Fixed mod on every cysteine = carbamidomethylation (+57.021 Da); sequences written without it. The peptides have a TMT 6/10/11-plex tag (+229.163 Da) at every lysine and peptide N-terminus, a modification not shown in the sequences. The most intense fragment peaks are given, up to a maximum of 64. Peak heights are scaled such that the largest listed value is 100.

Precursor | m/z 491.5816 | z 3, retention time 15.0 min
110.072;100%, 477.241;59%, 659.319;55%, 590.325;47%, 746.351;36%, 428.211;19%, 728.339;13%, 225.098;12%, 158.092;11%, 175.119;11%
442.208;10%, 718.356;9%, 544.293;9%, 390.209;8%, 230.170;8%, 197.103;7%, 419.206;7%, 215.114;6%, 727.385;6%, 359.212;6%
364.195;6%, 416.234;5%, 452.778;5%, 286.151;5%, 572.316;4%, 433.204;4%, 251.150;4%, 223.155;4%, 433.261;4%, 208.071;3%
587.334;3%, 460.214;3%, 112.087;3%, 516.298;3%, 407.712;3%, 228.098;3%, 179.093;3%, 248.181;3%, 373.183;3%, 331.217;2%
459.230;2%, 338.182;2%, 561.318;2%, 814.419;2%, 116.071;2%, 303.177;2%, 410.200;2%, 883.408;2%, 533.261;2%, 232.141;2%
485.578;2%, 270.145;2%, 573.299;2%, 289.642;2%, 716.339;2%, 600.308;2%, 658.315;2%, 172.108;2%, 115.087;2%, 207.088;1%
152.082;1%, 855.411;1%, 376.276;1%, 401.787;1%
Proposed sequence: EGQDSHLSSAGR [secure]
Matched intensity: 87%
Bonds covered: 11 of 11
Peak assignments: {"H immonium": 110.072, "R-NH3 immonium": 112.087, "y1-NH3": 158.092, "y1": 175.119, "internal SH-CO": 197.103, "internal SH-H2O": 207.088, "y2-NH3": 215.114, "internal HL-CO": 223.155, "internal SH": 225.098, "cleaved tag": 230.170, "y2": 232.141, "internal HL": 251.150, "y3-NH3": 286.151, "y3": 303.177, "a1": 331.217, "internal SHL": 338.182, "b1": 359.212, "y7 2+": 364.195, "y4-NH3": 373.183, "y4": 390.209, "y8 2+": 407.712, "b2": 416.234, "b6-H2O 2+": 433.204, "b6 2+": 442.208, "y5-H2O": 459.230, "y5-NH3": 460.214, "y5": 477.241, "p-H2O 3+": 485.578, "a3": 516.298, "b8-H2O 2+": 533.261, "b3": 544.293, "y6-H2O": 572.316, "y6-NH3": 573.299, "y6": 590.325, "b4": 659.319, "a5": 718.356, "y7": 727.385, "b5-H2O": 728.339, "b5": 746.351, "y8": 814.419, "a6": 855.411, "b6": 883.408}

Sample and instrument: Sample origin: Rattus norvegicus. The protease here was trypsin. Fragmentation: HCD; instrument: Q Exactive.